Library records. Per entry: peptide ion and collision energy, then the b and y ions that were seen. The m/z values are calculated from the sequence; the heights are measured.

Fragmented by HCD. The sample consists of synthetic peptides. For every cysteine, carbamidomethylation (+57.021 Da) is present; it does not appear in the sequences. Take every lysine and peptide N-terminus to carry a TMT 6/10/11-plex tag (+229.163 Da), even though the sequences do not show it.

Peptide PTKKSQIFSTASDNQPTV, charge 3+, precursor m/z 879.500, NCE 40
118.086 4 y1+
219.134 75 y2+
316.187 84 y3+
428.271 4 b2+
571.897 16 b4++
615.413 13 b5++
679.442 100 b6++
735.984 49 b7++
785.529 10 b3+
809.518 48 b8++
853.034 44 b9++
903.558 25 b10++
939.077 18 b11++
982.593 9 b12++
1040.106 36 b13++
1097.128 19 b14++
1161.157 4 b15++
1357.877 5 b6+

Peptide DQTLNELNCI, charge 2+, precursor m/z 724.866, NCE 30
132.102 2 y1+
292.133 75 y2+
345.197 14 b1+
406.175 29 y3+
473.256 10 b2+
519.260 4 y4+
574.303 24 b3+
687.387 71 b4+
801.430 43 b5+
930.473 100 b6+
1043.557 68 b7+
1157.600 56 b8+

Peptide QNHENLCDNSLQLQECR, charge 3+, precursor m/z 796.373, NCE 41
175.119 18 y1+
305.169 54 b3++
335.150 34 y2+
358.229 23 b1+
369.690 69 b4++
426.712 100 b5++
464.192 12 y3+
472.272 66 b2+
483.254 19 b6++
563.269 4 b7++
592.251 14 y4+
609.331 32 b3+
620.783 8 b8++
677.804 3 b9++
705.335 23 y5+
721.320 4 b10++
738.373 14 b4+
833.393 17 y6+
852.416 14 b5+
946.477 9 y7+
965.500 5 b6+
1033.510 6 y8+
1147.552 8 y9+
1262.579 5 y10+
1422.610 3 y11+